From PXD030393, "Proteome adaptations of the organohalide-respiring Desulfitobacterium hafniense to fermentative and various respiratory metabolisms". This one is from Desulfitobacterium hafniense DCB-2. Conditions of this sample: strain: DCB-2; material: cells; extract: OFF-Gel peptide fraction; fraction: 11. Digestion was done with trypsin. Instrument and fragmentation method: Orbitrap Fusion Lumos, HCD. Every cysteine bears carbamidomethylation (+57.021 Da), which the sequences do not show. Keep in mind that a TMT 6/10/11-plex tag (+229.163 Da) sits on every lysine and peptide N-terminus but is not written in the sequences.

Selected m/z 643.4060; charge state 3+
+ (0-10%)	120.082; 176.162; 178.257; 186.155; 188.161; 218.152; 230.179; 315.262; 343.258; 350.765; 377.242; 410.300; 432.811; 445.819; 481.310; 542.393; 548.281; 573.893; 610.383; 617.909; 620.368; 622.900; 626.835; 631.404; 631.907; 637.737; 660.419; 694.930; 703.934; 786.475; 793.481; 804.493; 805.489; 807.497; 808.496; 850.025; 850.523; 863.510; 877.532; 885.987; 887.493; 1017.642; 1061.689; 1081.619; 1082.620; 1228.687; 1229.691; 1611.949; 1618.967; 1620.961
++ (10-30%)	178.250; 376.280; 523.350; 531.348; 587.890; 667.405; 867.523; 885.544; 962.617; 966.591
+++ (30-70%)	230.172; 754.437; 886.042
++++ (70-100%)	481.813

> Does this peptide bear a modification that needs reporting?
Nope.

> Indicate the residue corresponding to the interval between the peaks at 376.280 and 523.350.
Observed difference: 147.070. Matching residue: phenylalanine (F). Residue mass: 147.068.

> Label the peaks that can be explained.
y1 +K = 376.280, y2 +F = 523.350, y3 +S = 610.383, y4 +G = 667.405, y5 +S = 754.437, y6 +L = 867.523, y7 +V = 966.591, y8 +D = 1081.619, y9 +F = 1228.687, y10++ +K = 793.481, b1 +I = 343.258, b2++ +K = 350.765, b4 +FD = 962.617, b4++ = 481.813, b5 +V = 1061.689, b5++ = 531.348, b6++ +L = 587.890, b7++ +S = 631.404, a1 = 315.262, parent-NH3+++ = 637.737, internal KFD = 620.368, F immonium = 120.082, whole tag = 230.172, y8 M+1 = 1082.620, y9 M+1 = 1229.691

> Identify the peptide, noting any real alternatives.
  IKFDVLSGSFK | 99%

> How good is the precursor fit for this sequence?
Referenced to the computed m/z of 643.3990, the error is +10.9 ppm.